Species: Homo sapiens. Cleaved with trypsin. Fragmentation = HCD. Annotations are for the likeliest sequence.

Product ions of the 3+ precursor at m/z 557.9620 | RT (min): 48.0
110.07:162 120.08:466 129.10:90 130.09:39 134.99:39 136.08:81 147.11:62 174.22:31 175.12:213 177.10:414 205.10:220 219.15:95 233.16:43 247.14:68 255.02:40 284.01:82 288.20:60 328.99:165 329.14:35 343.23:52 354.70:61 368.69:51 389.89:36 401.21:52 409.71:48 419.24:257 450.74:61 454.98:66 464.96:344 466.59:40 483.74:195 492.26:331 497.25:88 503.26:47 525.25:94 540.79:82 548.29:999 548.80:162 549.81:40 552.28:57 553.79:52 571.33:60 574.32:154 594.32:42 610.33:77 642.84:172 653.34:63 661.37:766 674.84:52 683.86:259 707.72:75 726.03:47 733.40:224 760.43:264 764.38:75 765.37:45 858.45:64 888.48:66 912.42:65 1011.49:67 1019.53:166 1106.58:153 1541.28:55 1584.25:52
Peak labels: 175.12 [y1 +R] | 288.20 [y2 +I] | 419.24 [y3 +M] | 548.29 [y4 +E] | 661.37 [y5 +L] | 760.43 [y6 +V] | 888.48 [y7 +Q] | 1019.53 [y8 +M] | 574.32 [y9 2+ +K] | 642.84 [y10 2+ +H] | 525.25 [b4] | 653.34 [b5 +K] | 912.42 [b7 +MQ] | 1011.49 [b8 +V] | 497.25 [b8-H2O 2+] | 1106.58 [b9-H2O] | 553.79 [b9-H2O 2+] | 552.28 [precursor-NH3 3+] | 110.07 [H immonium] | 136.08 [Y immonium]
Best match: (pyro)-QYLHKMQVLEMIR
Reliability: almost certain
Mods: cyclisation to pyroglutamate on the N-terminus
Chemical formula: C75H122N20O19S2
Mass error: +0.3 ppm
Bonds covered: 10 of 12
Protein match: Factor associated with metabolism and energy (CCDC198, Q9NVL8)
Order not shown by the fragments: Q1-L3